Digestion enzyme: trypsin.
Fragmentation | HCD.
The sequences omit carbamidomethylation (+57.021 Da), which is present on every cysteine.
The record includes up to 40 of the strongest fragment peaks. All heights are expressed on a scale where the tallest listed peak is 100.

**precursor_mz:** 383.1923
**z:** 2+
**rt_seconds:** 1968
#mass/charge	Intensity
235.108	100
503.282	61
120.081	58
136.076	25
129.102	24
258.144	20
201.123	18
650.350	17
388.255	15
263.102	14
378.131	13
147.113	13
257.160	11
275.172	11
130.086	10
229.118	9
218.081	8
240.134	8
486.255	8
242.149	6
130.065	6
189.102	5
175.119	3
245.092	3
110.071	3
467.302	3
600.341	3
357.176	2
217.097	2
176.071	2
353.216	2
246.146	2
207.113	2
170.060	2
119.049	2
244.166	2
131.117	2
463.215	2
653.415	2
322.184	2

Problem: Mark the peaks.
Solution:
120.081 immonium F
129.102 y1-H2O
130.086 y1-NH3
147.113 y1
201.123 int. DL-CO
229.118 int. DL
235.108 a2
242.149 int. LQ
245.092 b2-H2O
257.160 y2-H2O
258.144 y2-NH3
263.102 b2
275.172 y2
357.176 int. DLQ
378.131 b3
388.255 y3
486.255 y4-NH3
503.282 y4
650.350 y5

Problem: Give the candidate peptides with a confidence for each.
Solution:
#1 N[Deamidated]FDLQK: confident, 99%

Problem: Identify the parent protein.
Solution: SEC14-like protein 3 (SEC14L3, Q9UDX4), residues 46 to 51; the same sequence is also encoded elsewhere (other genes: 1).

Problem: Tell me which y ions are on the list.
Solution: y1, y2, y3, y4 and y5.

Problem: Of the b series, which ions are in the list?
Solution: b2 and b3.

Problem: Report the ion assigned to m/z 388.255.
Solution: m/z 388.255 corresponds to y3, i.e. the last 3 residues (LQK), charge 1+.